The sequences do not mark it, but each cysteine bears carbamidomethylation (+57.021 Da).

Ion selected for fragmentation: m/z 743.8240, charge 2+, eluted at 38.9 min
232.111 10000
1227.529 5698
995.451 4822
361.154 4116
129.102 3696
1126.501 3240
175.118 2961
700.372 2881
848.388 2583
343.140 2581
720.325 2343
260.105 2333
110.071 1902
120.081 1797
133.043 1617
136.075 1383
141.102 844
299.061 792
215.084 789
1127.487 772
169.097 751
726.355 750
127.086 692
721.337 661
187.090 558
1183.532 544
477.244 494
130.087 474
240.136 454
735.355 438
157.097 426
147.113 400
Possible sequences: {"CVTMFQNENSTR": "99%"}
Monoisotopic mass: 1485.6340 Da
Error: -0.4 ppm
Explained intensity: 70%
Bond coverage: 7 of 11
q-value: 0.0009
Protein match: protein kinase C (DPMN_096446, A0A9D4L9S1)
Location: 349-360
Taxon: Dreissena polymorpha
Precursor neutral mass: 1485.633 Da
Residues the ladder does not order: C1-V2, N7-E8, N9-T11
Fragment matches:
232.111 10000 = a2
1227.529 5698 = y10
995.451 4822 = y8
361.154 4116 = b3
129.102 3696 = ?
1126.501 3240 = y9
175.118 2961 = y1
700.372 2881 = ?
848.388 2583 = y7
343.140 2581 = b3-H2O
720.325 2343 = y6
260.105 2333 = b2
110.071 1902 = ?
120.081 1797 = immonium F
133.043 1617 = a1
136.075 1383 = ?
141.102 844 = ?
299.061 792 = ?
215.084 789 = ?
1127.487 772 = ?
169.097 751 = ?
726.355 750 = ?
127.086 692 = ?
721.337 661 = ?
187.090 558 = ?
1183.532 544 = ?
477.244 494 = y4
130.087 474 = ?
240.136 454 = ?
735.355 438 = ?
157.097 426 = ?
147.113 400 = ?

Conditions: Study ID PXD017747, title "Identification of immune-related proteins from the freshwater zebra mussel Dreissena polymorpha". This sample is of Dreissena polymorpha origin. Protein digestion was performed with trypsin. Instrument | Q Exactive HF.